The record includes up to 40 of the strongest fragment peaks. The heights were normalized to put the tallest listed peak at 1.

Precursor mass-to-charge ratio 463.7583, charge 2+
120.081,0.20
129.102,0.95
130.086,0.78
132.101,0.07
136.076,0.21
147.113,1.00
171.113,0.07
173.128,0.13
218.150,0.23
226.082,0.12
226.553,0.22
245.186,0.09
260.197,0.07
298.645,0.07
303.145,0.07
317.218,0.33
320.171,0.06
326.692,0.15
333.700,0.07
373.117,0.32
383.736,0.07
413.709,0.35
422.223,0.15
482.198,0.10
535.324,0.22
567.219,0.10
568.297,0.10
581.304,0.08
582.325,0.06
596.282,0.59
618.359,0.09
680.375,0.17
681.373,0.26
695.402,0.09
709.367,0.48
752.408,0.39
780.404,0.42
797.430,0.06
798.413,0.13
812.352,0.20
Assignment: YRFELAK
Estimated confidence: 0.95
Also possible: none
PTMs: none
Molecular formula: C44H67N11O11
Monoisotopic mass: 925.5022 Da
Protein match: Uncharacterized protein (Ferpe_1694, H9UE09)
Position in protein: 113-119
Protein's organism: Fervidobacterium pennivorans
Precursor neutral mass: 925.502 Da
Order taken from the database: Y1-R2, F3-E4
Marked peaks:
  147.11 y1
  129.10 y1-H2O
  130.09 y1-NH3
  596.28 b4
  709.37 b5
  780.40 b6
  752.41 a6
  681.37 a5
  218.15 y2
  136.08 imm Y
  120.08 imm F
  303.15 b2-NH3
  298.65 b4²⁺
  320.17 b2

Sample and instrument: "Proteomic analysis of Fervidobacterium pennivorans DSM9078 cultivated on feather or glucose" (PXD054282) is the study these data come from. The sample under study is from Fervidobacterium pennivorans DSM 9078. Sample conditions: strain: DSM 9078; genome: CP003260. Cleavage enzyme: trypsin. Mass spectrometer used: Orbitrap Exploris 480.